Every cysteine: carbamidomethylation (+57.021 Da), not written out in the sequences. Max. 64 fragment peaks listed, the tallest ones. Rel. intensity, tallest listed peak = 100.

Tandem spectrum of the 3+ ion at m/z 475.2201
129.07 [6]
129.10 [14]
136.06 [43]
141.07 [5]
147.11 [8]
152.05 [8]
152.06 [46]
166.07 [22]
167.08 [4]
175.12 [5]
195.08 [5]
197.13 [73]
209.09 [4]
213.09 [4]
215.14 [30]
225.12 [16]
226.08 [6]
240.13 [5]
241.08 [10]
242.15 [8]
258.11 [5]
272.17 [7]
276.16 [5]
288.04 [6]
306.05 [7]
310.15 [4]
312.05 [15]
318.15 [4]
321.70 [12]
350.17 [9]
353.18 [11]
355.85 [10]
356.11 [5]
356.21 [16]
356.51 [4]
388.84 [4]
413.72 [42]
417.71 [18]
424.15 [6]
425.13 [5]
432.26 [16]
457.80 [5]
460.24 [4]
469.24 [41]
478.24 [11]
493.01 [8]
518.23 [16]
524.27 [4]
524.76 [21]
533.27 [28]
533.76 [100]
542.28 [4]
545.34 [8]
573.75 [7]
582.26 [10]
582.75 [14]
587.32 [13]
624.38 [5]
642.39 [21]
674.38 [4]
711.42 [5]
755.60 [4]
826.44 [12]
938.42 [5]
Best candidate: ELQEDS[Phospho]PIREK (high, 99%)
Chemical formula: C56H95N16O25P
Theoretical neutral mass: 1422.6392 Da
Precursor error: -0.5 ppm
Intensity explained: 31%
Observed mass: 1422.638 Da
Assigned peaks: y1-H2O = 129.10 | y1 = 147.11 | a2 = 215.14 | b2-H2O = 225.12 | y2 = 276.16 | y5++ = 321.70 | b3-H2O = 353.18 | y6-H3PO4++ = 356.21 | y7-H3PO4++ = 413.72 | y3 = 432.26 | y8-H3PO4++ = 478.24 | y8-H2O++ = 518.23 | y9-H3PO4++ = 542.28 | y4 = 545.34 | y9-H2O++ = 582.26 | y9-NH3++ = 582.75 | y5-H2O = 624.38 | y5 = 642.39 | y6-H3PO4 = 711.42 | y7-H3PO4 = 826.44

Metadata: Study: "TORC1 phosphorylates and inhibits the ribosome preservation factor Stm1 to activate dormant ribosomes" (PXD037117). Species in the dataset: Saccharomyces cerevisiae and Homo sapiens. Recorded for this sample: extract: phosphopeptides (Fe(III)-IMAC enrichment). Instrument: Orbitrap Fusion Lumos.